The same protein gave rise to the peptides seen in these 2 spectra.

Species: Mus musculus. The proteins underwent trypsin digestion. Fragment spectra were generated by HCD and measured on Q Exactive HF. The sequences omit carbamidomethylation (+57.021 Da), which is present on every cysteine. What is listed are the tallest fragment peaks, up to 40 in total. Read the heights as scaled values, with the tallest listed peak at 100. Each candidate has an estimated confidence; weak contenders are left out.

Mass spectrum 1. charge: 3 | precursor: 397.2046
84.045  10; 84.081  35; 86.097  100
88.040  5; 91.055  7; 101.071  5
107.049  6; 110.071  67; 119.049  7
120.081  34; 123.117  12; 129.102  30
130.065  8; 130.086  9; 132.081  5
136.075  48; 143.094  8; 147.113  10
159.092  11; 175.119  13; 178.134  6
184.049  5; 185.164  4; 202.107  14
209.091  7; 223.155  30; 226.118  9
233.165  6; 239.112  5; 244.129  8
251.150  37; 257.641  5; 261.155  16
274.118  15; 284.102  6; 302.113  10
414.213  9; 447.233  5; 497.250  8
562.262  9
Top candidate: HLYTIDWNK
Reliability: very high
Matched peaks: 84.08 -> immonium K-NH3; 86.10 -> immonium L/I; 88.04 -> immonium D; 110.07 -> immonium H; 129.10 -> y1-H2O; 130.09 -> y1-NH3; 136.08 -> immonium Y; 147.11 -> y1; 159.09 -> immonium W; 223.16 -> a2; 244.13 -> y2-NH3; 251.15 -> b2; 261.16 -> y2; 274.12 -> int(DW-CO); 302.11 -> int(DW); 414.21 -> b3; 447.23 -> y3; 497.25 -> b4-H2O; 562.26 -> y4

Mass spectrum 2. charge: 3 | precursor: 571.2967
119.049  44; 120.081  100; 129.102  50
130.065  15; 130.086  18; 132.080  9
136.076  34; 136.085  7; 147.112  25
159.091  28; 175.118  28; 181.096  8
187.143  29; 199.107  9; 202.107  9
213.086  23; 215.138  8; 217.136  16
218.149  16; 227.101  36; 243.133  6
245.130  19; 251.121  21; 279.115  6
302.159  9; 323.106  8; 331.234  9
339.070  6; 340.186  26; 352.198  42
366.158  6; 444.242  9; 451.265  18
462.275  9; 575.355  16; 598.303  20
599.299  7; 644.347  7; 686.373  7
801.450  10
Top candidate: TIHVM(ox)PDTPEIMLAK
Reliability: very high
Matched peaks: 129.10 -> y1-H2O; 130.09 -> y1-NH3; 147.11 -> y1; 187.14 -> a2; 215.14 -> b2; 218.15 -> y2; 331.23 -> y3; 340.19 -> int(PEI); 352.20 -> b3; 451.27 -> b4; 462.28 -> y4; 575.36 -> y5; 598.30 -> b5; 801.45 -> y7

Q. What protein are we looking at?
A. Nebulin (Neb, A0A571BF58).